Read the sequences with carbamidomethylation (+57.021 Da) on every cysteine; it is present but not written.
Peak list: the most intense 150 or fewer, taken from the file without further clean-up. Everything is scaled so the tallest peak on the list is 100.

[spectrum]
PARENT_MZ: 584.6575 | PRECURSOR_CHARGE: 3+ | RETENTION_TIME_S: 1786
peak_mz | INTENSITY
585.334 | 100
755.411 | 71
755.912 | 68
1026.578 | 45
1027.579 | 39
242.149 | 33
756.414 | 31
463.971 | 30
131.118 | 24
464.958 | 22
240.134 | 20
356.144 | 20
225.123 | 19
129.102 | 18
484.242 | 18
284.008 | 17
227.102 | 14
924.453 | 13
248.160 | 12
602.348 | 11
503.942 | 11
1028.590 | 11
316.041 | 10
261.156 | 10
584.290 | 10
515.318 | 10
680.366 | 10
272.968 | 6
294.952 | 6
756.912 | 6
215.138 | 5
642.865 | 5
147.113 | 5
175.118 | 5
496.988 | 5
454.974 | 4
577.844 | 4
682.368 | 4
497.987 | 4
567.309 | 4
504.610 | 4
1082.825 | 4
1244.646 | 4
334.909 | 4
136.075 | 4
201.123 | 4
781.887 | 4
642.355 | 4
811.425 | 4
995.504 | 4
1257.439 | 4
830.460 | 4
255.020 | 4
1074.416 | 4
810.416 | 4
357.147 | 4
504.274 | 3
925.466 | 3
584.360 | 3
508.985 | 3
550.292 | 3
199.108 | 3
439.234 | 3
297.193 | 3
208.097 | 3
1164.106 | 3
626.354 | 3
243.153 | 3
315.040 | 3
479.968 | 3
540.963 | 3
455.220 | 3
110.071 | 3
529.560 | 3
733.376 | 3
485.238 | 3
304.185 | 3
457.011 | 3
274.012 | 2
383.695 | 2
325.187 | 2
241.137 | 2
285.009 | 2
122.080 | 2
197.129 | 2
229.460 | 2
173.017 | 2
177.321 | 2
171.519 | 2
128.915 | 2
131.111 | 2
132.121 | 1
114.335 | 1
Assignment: IQPEEKPVEVSPAVTK selected as M+1
Reliability: highly likely, 90%
Modifications: none
Theoretical neutral mass: 1749.9513 Da
Intensity explained: 50%
Backbone bonds with an ion: 9 of 15
Source protein: Spartin (SPART, Q8N0X7)
Protein positions: 460-475
Species: Homo sapiens
Peak labels: y1 (147.11); y2 (248.16); y5 (515.32); y6 (602.35); y8 (830.46); y10 (1026.58); y11++ (577.84); y12++ (642.36); y14++ (755.41); y14+++ (503.94); b2 (242.15); y1-H2O (129.10); y4-NH3++ (201.12); b2-NH3 (225.12); int. PEE (356.14); int. PEEK (484.24); b2 iso1 (243.15); int. PEE iso1 (357.15); y14+++ iso1 (504.27); y14+++ iso2 (504.61); y14++ iso1 (755.91); y14++ iso2 (756.41); y14++ iso3 (756.91); y10 iso1 (1027.58); y10 iso2 (1028.59)

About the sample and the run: The sample was taken from Homo sapiens. Peptides were produced with trypsin as the protease. Acquired with HCD fragmentation.